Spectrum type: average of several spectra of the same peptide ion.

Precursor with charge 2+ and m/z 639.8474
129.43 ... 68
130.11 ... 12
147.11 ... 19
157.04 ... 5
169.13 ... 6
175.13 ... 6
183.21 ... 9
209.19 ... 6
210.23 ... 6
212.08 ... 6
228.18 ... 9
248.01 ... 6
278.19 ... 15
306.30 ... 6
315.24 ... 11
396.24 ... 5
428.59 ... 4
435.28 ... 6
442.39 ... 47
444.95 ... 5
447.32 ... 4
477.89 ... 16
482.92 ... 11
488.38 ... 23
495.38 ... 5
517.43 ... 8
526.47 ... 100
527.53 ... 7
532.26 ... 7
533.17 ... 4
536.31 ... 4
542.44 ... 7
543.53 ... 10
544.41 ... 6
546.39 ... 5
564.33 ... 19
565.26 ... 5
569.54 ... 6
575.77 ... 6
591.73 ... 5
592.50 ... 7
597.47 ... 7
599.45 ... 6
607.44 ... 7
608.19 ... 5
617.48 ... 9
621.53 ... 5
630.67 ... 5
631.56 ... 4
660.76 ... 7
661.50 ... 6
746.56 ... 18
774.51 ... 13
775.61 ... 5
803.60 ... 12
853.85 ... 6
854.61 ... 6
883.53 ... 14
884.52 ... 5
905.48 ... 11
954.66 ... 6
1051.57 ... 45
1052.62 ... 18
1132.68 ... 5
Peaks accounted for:
  147.11 y1
  278.19 y2
  488.38 y4
  617.48 y5
  746.56 y6
  883.53 y7
  442.39 y7++
  954.66 y8
  477.89 y8++
  1051.57 y9
  526.47 y9++
  228.18 b2
  130.11 y1-NH3
  599.45 y5-H2O
  517.43 y9-H2O++
  774.51 b7-NH3
  775.61 b7-NH3 isotope
  884.52 y7 isotope
  1052.62 y9 isotope
Suggested sequence: KVPAHEEPIMK
Chance of being right: 0.99
Alternatives: none
Modifications: none
Chemical formula: C57H95N15O16S
Calculated mass: 1277.6802 Da
Matched intensity: 52%
Backbone bonds with an ion: 8 of 10
Order not shown by the fragments: K1-V2, P8-I9

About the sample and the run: In terms of species, the sample is from Zea mays. These are HCD spectra. MS2 resolution: low (0.5 m/z tolerance).